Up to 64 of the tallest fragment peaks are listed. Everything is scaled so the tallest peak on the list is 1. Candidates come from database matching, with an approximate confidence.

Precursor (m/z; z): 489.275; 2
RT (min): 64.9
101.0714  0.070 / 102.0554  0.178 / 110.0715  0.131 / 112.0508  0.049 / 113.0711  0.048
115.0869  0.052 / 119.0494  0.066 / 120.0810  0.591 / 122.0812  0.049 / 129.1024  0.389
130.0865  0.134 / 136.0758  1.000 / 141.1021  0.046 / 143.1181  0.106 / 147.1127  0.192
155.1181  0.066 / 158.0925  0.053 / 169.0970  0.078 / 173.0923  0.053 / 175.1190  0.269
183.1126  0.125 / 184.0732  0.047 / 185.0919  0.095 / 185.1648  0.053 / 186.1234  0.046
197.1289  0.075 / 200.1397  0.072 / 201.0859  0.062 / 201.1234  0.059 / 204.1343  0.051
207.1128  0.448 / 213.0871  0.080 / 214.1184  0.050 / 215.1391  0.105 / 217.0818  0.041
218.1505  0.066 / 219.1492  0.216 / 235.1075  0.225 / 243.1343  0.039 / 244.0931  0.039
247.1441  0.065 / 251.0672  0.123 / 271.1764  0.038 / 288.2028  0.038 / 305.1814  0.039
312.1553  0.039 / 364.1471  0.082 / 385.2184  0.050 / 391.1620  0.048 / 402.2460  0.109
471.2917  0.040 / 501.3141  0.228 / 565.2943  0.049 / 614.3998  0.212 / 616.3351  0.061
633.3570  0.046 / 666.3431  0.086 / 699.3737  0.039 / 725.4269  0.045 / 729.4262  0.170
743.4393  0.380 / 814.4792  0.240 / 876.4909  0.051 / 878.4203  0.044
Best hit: YAEIVNLR (very strong, 99%)
Elemental formula: C44H72N12O13
Matched intensity: 50%
Cleavages seen: 7 of 7
From protein: Vacuolar proton pump subunit B (D9Q98_000527, A0A9D4Z1Q6)
Order not shown by the fragments: none
Annotated peaks:
136.0758 → imm. Y
207.1128 → a2
743.4393 → y6
175.1190 → y1
814.4792 → y7
501.3141 → y4
235.1075 → b2
614.3998 → y5
102.0554 → imm. E
402.2460 → y3
215.1391 → internal-EI-CO
364.1471 → b3
201.0859 → internal-AE
173.0923 → internal-AE-CO
158.0925 → y1-NH3
214.1184 → internal-VN
385.2184 → y3-NH3
186.1234 → internal-VN-CO
725.4269 → y6-H2O
243.1343 → internal-EI
271.1764 → y2-NH3
288.2028 → y2

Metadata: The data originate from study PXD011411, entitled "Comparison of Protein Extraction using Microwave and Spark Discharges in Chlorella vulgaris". The sample derives from Chlorella vulgaris. Sample details: material: whole cells; treatment: spark discharge; extract: pellet; time: directly processed. The protease here was trypsin. Instrument and fragmentation method: Q Exactive, HCD.